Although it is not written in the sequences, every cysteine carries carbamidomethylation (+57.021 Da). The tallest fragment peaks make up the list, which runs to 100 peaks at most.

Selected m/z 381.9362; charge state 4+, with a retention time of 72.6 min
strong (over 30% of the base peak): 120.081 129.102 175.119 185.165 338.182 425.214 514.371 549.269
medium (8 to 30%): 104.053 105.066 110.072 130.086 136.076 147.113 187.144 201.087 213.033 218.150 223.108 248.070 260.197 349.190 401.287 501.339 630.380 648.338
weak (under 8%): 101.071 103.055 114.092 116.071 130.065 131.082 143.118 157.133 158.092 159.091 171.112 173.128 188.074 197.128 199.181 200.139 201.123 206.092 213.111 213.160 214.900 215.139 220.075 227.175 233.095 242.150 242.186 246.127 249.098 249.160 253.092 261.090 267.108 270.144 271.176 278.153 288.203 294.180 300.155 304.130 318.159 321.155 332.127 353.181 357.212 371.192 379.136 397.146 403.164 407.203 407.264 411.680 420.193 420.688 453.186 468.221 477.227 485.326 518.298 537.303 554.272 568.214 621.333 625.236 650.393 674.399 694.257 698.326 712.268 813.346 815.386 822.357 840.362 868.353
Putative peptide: IKWEHDGSFSYR
Confidence in the match: highly likely, 90%
Modifications: none
Monoisotopic mass: 1523.7157 Da
Bond coverage: 5 of 11
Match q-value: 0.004
Neutral mass: 1523.716 Da
Order not shown by the fragments: I1-K2, W3-S8
Identified fragments:
- y1, 175.12
- y2, 338.18
- y3, 425.21
- y3^2+, 213.11
- b2, 242.19
- b8^2+, 477.23
- y1-17, 158.09
- y2-17, 321.16
- y3-18, 407.20
- y4-18, 554.27
- y6-18, 698.33
- y7-18, 813.35
- b8-18^2+, 468.22
- int HDGS, 397.15
- int WEH, 453.19
- int WEHD, 568.21
- H immonium, 110.07
- F immonium, 120.08
- Y immonium, 136.08
- W immonium, 159.09

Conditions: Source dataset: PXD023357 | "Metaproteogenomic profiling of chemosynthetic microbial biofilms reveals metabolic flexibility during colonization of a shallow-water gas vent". Experimental condition: organism: microbial mat metagenome (Epsilon- and Gammaproteobacteria); material: filamentous microbial biofilm; setting: shallow-water marine gas vent, about 3 m depth; extract: total protein, Laemmli buffer and urea, in-gel trypsin digest; method: label-free nanoLC-MS/MS, C18, Q Exactive HF, data-dependent acquisition. Proteins were subjected to digestion with trypsin.